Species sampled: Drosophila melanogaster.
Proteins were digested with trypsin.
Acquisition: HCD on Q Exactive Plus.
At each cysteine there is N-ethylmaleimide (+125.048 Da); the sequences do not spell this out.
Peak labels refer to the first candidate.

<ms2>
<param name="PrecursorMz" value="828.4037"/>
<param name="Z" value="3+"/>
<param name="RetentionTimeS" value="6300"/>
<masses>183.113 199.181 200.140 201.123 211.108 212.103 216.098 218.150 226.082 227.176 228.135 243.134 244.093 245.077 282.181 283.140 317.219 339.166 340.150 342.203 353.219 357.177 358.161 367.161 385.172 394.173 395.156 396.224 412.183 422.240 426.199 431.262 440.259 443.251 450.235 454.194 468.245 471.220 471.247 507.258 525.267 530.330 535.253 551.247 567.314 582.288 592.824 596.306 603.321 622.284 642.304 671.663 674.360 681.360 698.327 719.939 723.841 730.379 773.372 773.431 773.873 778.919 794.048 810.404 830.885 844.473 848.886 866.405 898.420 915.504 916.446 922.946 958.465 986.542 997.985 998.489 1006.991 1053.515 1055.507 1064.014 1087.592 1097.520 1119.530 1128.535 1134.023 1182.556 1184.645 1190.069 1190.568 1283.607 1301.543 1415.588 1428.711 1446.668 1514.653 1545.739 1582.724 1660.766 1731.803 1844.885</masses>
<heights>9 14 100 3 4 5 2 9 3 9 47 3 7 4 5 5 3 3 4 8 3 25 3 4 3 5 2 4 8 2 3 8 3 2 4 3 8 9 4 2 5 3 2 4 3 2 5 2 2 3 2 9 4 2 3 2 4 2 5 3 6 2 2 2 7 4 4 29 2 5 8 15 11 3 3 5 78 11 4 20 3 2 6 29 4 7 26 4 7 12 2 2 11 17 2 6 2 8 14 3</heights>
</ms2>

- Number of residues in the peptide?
  It has 22 residues.

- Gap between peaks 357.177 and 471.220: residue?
  Subtraction gives 114.043, which matches the residue mass of asparagine (N) (114.043).

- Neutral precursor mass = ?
  It is 2482.189 Da, since (m/z − 1.00728) × 3 gives that value.

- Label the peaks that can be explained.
  218.150 = y2 +AK | 317.219 = y3 +V | 431.262 = y4 +N | 530.330 = y5 +V | 1053.515 = y9 | 1182.556 = y10 +E | 1283.607 = y11 +T | 642.304 = y11^2 | 1446.668 = y12 +Y | 723.841 = y12^2 | 1545.739 = y13 +V | 773.372 = y13^2 | 1660.766 = y14 +D | 830.885 = y14^2 | 1731.803 = y15 +A | 866.405 = y15^2 | 1844.885 = y16 +I | 922.946 = y16^2 | 958.465 = y17^2 +A | 1006.991 = y18^2 +P | 1064.014 = y19^2 +N | 1128.535 = y20^2 +E | 228.135 = b2 +NI | 357.177 = b3 +E | 471.220 = b4 +N | 201.123 = y2-NH3 | 997.985 = y18-H2O^2 | 1055.507 = y19-NH3^2 | 1119.530 = y20-H2O^2 | 211.108 = b2-NH3 | 339.166 = b3-H2O | 340.150 = b3-NH3 | 454.194 = b4-NH3 | 551.247 = b5-NH3 | 622.284 = b6-NH3 | 200.140 = a2 | 212.103 = int(NP) | 216.098 = int(EN-CO) | 226.082 = int(EN-H2O) | 243.134 = int(IE) | 244.093 = int(EN) | 282.181 = int(PAI) | 283.140 = int(NPA) | 353.219 = int(PAIA) | 396.224 = int(NPAI) | 412.183 = int(ENPA) | 468.245 = int(PAIAD) | 567.314 = int(PAIADV) | 773.873 = y13^2 isotope | 998.489 = y18-H2O^2 isotope

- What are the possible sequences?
  NIENPAIADVYTEHSCAVNVAK
Match confidence: high, 99%

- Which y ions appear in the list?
  y2, y3, y4, y5, y9, y10, y11, y12, y13, y14, y15, y16, y17, y18, y19 and y20.